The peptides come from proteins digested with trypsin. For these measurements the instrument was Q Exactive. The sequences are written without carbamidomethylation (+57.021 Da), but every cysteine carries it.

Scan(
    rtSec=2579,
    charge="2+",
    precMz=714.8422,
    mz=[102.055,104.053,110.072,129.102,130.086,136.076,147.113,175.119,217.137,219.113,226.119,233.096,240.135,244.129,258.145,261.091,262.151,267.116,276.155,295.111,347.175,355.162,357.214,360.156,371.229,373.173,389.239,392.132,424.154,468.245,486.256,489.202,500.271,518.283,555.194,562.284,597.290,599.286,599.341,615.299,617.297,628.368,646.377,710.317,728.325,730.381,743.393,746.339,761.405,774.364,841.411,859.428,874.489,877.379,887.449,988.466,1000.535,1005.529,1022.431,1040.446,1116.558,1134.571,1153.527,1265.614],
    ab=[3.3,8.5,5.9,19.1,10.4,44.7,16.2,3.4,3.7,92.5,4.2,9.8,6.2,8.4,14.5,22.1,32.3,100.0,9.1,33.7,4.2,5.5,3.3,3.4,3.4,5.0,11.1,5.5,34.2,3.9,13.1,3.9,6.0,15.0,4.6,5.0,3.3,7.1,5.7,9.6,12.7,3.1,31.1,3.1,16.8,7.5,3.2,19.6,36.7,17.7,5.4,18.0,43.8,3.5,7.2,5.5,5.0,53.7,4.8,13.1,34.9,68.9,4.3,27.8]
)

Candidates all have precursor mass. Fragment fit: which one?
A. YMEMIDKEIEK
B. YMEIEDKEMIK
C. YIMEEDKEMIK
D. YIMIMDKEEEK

A. b and y ions with a match: 15 for A, 6 for B, 2 for C and 4 for D.

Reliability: high
Assignments:
- 102.055: immonium E
- 104.053: immonium M
- 129.102: y1-H2O
- 130.086: y1-NH3
- 136.076: immonium Y
- 147.113: y1
- 233.096: int ME-CO
- 244.129: int DK
- 258.145: y2-H2O
- 261.091: int ME
- 267.116: a2
- 276.155: y2
- 295.111: b2
- 355.162: int DKE-H2O
- 357.214: int IDK
- 360.156: int MID
- 371.229: y3-H2O
- 373.173: int DKE
- 389.239: y3
- 392.132: int MEM
- 424.154: b3
- 486.256: int IDKE
- 489.202: int EMID
- 500.271: y4-H2O
- 518.283: y4
- 555.194: b4
- 628.368: y5-H2O
- 646.377: y5
- 743.393: y6-H2O
- 761.405: y6
- 874.489: y7
- 1005.529: y8
- 1022.431: b8-H2O
- 1040.446: b8
- 1116.558: y9-H2O
- 1134.571: y9
- 1153.527: b9
- 1265.614: y10
Looks chimeric with: TASGIIIPDSAQEK, charge 2, m/z 715.38; its peaks: y5 562.284, y7 774.364, y8 887.449, y9 1000.535